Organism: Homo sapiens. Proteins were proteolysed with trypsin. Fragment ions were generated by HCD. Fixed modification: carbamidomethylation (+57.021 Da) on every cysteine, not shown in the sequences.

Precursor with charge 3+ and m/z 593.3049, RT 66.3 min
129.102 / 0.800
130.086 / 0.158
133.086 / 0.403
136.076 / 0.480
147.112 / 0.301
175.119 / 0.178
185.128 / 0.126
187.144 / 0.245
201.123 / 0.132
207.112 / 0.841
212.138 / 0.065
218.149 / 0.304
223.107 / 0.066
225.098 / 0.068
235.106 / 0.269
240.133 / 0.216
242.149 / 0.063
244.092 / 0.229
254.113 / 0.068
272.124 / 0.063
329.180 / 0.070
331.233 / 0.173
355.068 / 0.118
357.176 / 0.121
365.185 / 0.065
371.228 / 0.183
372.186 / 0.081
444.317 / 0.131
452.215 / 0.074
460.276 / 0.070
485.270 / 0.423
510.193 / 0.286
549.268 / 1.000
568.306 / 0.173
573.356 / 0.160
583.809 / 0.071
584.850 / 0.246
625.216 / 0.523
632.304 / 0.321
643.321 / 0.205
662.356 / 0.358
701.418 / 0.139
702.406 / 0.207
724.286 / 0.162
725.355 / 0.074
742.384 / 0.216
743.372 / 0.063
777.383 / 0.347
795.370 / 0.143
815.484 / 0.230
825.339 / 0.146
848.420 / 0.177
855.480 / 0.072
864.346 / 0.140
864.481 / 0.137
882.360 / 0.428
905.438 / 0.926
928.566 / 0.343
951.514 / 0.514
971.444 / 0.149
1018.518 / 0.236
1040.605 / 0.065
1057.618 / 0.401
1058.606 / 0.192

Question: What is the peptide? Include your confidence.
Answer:
- LASTNSSVLGADLPSSMK (99%)

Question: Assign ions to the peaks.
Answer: {"129.10": "y1-H2O", "130.09": "y1-NH3", "147.11": "y1", "185.13": "b2", "242.15": "int. LGA", "244.09": "int. GAD", "254.11": "int. PSS-H2O", "272.12": "int. PSS", "357.18": "int. LGAD", "365.19": "y3", "452.22": "y4", "549.27": "y5", "662.36": "y6", "777.38": "y7", "848.42": "y8", "905.44": "y9", "1018.52": "y10"}
Likely also present: SFSYQLEALK [z=2] - b2 235.11, y3 331.23, y4 460.28, y5 573.36, y6 701.42, y7 864.48, y8 951.51